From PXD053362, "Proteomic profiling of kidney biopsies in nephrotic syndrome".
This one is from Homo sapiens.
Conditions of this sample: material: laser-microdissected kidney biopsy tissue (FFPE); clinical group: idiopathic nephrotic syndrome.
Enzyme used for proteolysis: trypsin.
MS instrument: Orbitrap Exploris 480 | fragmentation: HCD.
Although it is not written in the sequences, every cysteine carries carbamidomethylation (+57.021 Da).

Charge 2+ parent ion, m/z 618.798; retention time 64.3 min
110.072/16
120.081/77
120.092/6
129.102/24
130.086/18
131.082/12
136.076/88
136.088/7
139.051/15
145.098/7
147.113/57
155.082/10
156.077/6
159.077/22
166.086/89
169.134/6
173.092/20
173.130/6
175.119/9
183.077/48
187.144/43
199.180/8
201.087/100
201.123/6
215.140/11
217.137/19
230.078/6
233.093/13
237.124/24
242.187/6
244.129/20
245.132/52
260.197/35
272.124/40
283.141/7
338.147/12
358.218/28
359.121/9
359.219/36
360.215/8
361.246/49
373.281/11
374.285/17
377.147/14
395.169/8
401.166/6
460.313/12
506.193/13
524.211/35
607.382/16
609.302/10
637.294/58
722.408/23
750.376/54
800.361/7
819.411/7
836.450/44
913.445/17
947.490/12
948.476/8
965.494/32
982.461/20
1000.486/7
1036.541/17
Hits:
1. EAHGEILYSAF (prob. 99%)
Modifications: none; Formula: C57H81N13O18; Share of listed intensity explained: 47%; Bond coverage: 9 of 10; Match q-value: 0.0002; Source protein: Succinate-semialdehyde dehydrogenase, mitochondrial (ALDH5A1, P51649); Residues: 152-162; Organism: Homo sapiens; Neutral mass: 1235.581 Da; Termini: one end was not made by the enzyme; Order not shown by the fragments: E1-A2
Labelled peaks: 201.087 = b2; 166.086 = y1; 136.076 = Y immonium; 120.081 = F immonium; 637.294 = b6; 750.376 = b7; 183.077 = b2-H2O; 524.211 = b5; 237.124 = y2; 159.077 = int. SA; 982.461 = b9-H2O; 173.092 = a2; 913.445 = b8; 110.072 = H immonium; 131.082 = int. SA-CO; 338.147 = b3; 609.302 = a6; 395.169 = b4; 1000.486 = b9